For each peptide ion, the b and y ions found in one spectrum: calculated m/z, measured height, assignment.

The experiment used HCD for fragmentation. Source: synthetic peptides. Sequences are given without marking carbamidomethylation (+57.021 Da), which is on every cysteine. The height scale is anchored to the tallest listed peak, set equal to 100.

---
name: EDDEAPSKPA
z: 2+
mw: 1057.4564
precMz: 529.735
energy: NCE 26
peak_mz: [187.108, 245.077, 250.147, 285.666, 315.203, 360.104, 402.235, 489.146, 499.287, 560.183, 570.325, 699.367, 814.394, 872.363, 929.421]
height: [26, 21, 4, 1, 6, 6, 4, 6, 100, 7, 28, 5, 11, 1, 2]
annotation: ["y2", "b2", "y5++", "y6++", "y3", "b3", "y4", "b4", "y5", "b5", "y6", "y7", "y8", "b8", "y9"]

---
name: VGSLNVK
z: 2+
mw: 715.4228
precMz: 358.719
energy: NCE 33
peak_mz: [147.113, 157.097, 244.129, 246.181, 360.224, 471.256, 473.308, 560.340, 617.362]
height: [51, 16, 5, 26, 25, 13, 11, 23, 100]
annotation: ["y1", "b2", "b3", "y2", "y3", "b5", "y4", "y5", "y6"]

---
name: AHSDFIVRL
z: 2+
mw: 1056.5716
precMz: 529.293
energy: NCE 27
peak_mz: [209.103, 288.203, 296.135, 387.271, 411.162, 463.746, 493.775, 500.355, 558.231, 647.424, 671.315, 762.451, 770.383, 849.483]
height: [72, 2, 8, 3, 4, 8, 42, 4, 2, 12, 2, 16, 1, 100]
annotation: ["b2", "y2", "b3", "y3", "b4", "b8++", "y8++", "y4", "b5", "y5", "b6", "y6", "b7", "y7"]

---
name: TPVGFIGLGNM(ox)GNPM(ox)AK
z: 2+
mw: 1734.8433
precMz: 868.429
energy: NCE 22
peak_mz: [147.113, 199.108, 218.150, 298.176, 355.198, 365.185, 462.238, 502.266, 576.281, 615.350, 617.800, 633.302, 672.372, 691.334, 719.844, 769.379, 780.338, 785.456, 817.905, 842.477, 894.381, 951.402, 956.520, 1064.486, 1103.555, 1121.508, 1160.577, 1234.592, 1274.620, 1381.660, 1438.682, 1518.708, 1537.750, 1589.745]
height: [11, 8, 9, 18, 12, 3, 75, 40, 5, 91, 6, 10, 13, 3, 14, 22, 7, 33, 20, 8, 13, 60, 4, 16, 5, 100, 5, 34, 42, 7, 21, 4, 6, 5]
annotation: ["y1", "b2", "y2", "b3", "b4", "y3", "y4", "b5", "y5", "b6", "y12++", "y6", "b7", "y13++", "y14++", "y15++", "y7", "b8", "y16++", "b9", "y8", "y9", "b10", "y10", "b11", "y11", "b12", "y12", "b13", "y13", "y14", "b15", "y15", "b16"]